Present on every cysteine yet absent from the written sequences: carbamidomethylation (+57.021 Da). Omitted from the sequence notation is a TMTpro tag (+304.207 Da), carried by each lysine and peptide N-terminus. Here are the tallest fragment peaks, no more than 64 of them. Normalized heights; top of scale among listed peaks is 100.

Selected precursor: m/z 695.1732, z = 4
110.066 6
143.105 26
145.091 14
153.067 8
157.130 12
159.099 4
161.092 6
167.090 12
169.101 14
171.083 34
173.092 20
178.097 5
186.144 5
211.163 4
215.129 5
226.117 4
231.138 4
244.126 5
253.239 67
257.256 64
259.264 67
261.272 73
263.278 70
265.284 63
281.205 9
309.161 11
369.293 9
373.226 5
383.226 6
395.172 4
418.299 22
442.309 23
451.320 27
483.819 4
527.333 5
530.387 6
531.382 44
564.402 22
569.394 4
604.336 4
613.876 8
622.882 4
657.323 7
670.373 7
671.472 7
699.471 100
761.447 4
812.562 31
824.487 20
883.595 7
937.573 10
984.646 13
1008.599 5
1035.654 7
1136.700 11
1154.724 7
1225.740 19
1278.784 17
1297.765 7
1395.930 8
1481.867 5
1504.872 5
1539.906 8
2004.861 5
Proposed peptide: IIPAIATSTAAVSGLVALEMIK (prob. 0.99)
Modifications: only the fixed ones
Error: +0.1 ppm
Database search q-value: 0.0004
Precursor neutral mass: 2776.664 Da
Residues whose order the peaks leave open: P3-A4, S8-V16, E19-M20
Ion assignments: b4 = 699.471, b2 = 531.382, b5 = 812.562, y1 = 451.320, y2 = 564.402, b1 = 418.299, y4 = 824.487, b10-H2O = 1225.740, b7 = 984.646, y5 = 937.573, b14-H2O = 1539.906, b9-H2O = 1154.724, b6 = 883.595, y6 = 1008.599

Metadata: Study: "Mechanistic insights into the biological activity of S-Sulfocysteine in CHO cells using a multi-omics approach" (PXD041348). The material is from Cricetulus griseus. Protease used: trypsin. Tandem mass spectra were obtained on timsTOF Pro.